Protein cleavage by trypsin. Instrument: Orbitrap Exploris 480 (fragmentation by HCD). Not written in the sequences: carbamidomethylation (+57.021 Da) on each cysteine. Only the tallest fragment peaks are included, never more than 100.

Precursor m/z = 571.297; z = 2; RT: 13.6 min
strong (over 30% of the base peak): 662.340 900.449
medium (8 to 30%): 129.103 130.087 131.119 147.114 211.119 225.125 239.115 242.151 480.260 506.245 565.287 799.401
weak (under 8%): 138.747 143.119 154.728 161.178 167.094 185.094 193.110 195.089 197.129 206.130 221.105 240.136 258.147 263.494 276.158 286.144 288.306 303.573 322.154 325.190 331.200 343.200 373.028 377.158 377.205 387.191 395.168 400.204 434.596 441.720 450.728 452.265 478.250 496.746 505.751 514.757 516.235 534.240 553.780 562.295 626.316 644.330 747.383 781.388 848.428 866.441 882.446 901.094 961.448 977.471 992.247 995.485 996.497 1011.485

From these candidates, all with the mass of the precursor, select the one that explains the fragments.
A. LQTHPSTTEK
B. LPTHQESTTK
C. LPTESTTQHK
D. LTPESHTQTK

Option: A; peptide: LQTHPSTTEK. Matches (b and y ions) = 16 for A, 4 for B, 3 for C and 3 for D.

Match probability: 0.99
Annotated peaks: y1 (147.114), y2 (276.158), y3 (377.205), y4 (478.250), y5 (565.287), y6 (662.340), y7 (799.401), y7++ (400.204), y8 (900.449), y8++ (450.728), y9++ (514.757), b2 (242.151), b3 (343.200), b4 (480.260), b8 (866.441), b9 (995.485), y1-H2O (129.103), y1-NH3 (130.087), y2-H2O (258.147), y6-H2O (644.330), y7-H2O (781.388), y8-H2O++ (441.720), y9-NH3 (1011.485), y9-H2O++ (505.751), y9-NH3++ (506.245), b2-NH3 (225.125), b3-H2O (325.190), b7-H2O (747.383), b8-H2O (848.428), b9-H2O (977.471), a4 (452.265), precursor-H2O++ (562.295), int. PS (185.094), int. TH-CO (211.119), int. TH-H2O (221.105), int. TH (239.115), int. PST (286.144), int. HPS (322.154), int. PSTT (387.191), int. PSTTE (516.235)